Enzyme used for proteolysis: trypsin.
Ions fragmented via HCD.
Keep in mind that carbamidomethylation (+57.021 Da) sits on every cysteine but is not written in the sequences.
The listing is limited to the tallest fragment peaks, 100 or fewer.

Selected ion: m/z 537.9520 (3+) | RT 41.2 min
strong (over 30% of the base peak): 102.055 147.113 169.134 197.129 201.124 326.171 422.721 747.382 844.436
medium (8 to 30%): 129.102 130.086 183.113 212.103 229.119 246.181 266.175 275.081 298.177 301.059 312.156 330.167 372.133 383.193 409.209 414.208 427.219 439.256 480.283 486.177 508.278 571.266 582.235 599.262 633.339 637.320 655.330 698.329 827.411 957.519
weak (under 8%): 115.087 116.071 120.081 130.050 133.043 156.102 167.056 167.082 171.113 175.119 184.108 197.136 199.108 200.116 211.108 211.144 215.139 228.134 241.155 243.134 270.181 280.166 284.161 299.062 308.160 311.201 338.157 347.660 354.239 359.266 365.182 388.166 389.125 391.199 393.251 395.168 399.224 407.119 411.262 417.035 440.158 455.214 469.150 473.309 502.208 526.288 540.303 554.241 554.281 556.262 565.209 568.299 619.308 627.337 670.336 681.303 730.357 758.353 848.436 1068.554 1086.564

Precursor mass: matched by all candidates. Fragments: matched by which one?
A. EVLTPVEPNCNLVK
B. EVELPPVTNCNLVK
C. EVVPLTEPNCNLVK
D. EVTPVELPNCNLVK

Answer: D
Matches among the b and y ions: 10 for A, 9 for B, 9 for C and 15 for D.

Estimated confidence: firm
Peaks accounted for: 844.436 (y7) | 326.171 (int PVE) | 169.134 (int PV-CO) | 422.721 (y7++) | 197.129 (int PV) | 201.124 (a2) | 147.113 (y1) | 747.382 (y6) | 102.055 (a1) | 599.262 (int PNCNL) | 312.156 (b3-H2O) | 427.219 (b4) | 130.086 (y1-NH3) | 229.119 (b2) | 486.177 (int PNCN) | 439.256 (int PVEL) | 129.102 (y1-H2O) | 633.339 (y5) | 298.177 (int VTP) | 655.330 (b6) | 698.329 (int PNCNLV) | 212.103 (int PN) | 330.167 (b3) | 275.081 (int NC) | 508.278 (b5-H2O) | 827.411 (y7-NH3) | 246.181 (y2) | 372.133 (int PNC) | 409.209 (b4-H2O) | 957.519 (y8) | 414.208 (y7-NH3++) | 637.320 (b6-H2O) | 526.288 (b5) | 388.166 (int CNL) | 215.139 (int EL-CO) | 199.108 (int TP) | 473.309 (y4) | 211.108 (b2-H2O) | 1086.564 (y9) | 502.208 (int NCNL) | 359.266 (y3) | 730.357 (y6-NH3) | 280.166 (int VTP-H2O) | 243.134 (int EL) | 399.224 (a4) | 627.337 (a6) | 1068.554 (y9-H2O) | 133.043 (immonium C(cam)) | 389.125 (int NCN) | 171.113 (int TP-CO) | 184.108 (int PN-CO) | 308.160 (int PVE-H2O) | 228.134 (int NL) | 211.144 (int LP)